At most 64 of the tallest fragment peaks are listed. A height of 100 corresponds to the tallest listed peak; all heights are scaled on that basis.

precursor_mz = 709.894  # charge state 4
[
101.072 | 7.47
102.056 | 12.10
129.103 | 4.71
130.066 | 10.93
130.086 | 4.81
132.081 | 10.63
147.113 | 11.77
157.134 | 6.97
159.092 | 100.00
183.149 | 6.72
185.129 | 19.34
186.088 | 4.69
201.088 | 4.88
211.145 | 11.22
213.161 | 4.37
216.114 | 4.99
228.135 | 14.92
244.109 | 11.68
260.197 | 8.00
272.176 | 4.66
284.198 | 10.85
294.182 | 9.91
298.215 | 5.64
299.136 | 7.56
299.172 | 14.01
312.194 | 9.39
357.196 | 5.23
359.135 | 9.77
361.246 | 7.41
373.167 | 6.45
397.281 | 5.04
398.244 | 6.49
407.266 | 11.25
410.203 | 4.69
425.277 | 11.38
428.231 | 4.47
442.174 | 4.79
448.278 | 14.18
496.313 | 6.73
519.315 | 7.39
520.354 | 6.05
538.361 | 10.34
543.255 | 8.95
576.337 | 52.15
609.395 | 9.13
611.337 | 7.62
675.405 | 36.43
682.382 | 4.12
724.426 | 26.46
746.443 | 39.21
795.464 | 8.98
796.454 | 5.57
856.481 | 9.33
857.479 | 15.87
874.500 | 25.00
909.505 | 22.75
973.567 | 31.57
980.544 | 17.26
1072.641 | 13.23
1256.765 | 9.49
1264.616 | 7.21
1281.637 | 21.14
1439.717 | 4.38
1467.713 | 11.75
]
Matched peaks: y1+ = 147.11 | y2+ = 260.20 | y3+ = 361.25 | y4+ = 448.28 | y5+ = 519.32 | y6+ = 576.34 | y7+ = 675.41 | y8+ = 746.44 | y9+ = 874.50 | y10+ = 973.57 | y11+ = 1072.64 | y13+ = 1256.77 | b2+ = 211.15 | b4+ = 425.28 | b5+ = 538.36 | b6+ = 609.40 | b7+ = 724.43 | b8+ = 795.46 | b9+ = 909.51 | b10+ = 980.54 | b13+ = 1281.64 | b14+ = 1467.71 | y1-H2O+ = 129.10 | y1-NH3+ = 130.09 | y9-NH3+ = 857.48 | b4-H2O+ = 407.27 | b5-H2O+ = 520.35 | b13-NH3+ = 1264.62 | a2+ = 183.15 | a4+ = 397.28 | a14+ = 1439.72 | internal-IA-CO = 157.13 | internal-IA = 185.13 | internal-AN = 186.09 | internal-AE = 201.09 | internal-LV = 213.16 | internal-GW-CO = 216.11 | internal-VQ = 228.14 | internal-GW = 244.11 | internal-ALV = 284.20 | internal-PLT-H2O = 294.18 | internal-IAL = 298.22 | internal-VQA = 299.17 | internal-PLT = 312.19 | internal-GWI = 357.20 | internal-DGW = 359.14 | internal-VVQA = 398.24 | internal-GWIA = 428.23 | internal-PLTIA = 496.31 | internal-PLTIAD = 611.34 | immonium Q = 101.07 | immonium E = 102.06 | immonium W = 159.09
Candidate: IPLTIADANAEDGWIALVVQAVGASTIK - very high
Modifications: none | Molecular formula: C128H210N32O40 | Calculated mass: 2835.5382 Da | Backbone bonds with an ion: 22 of 27 | Protein match: Sulfide dehydrogenase subunit beta (sudB, A0A0B7GTU7) | Precursor neutral mass: 2835.547 Da | Residues the ladder does not order: I1-P2, L3-T4, E11-G13, A16-L17

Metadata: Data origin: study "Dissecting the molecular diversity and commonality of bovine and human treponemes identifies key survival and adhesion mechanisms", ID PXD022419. Experimental condition: material: cell pellet. Peptides were generated by digestion with trypsin. The instrument used was Q Exactive.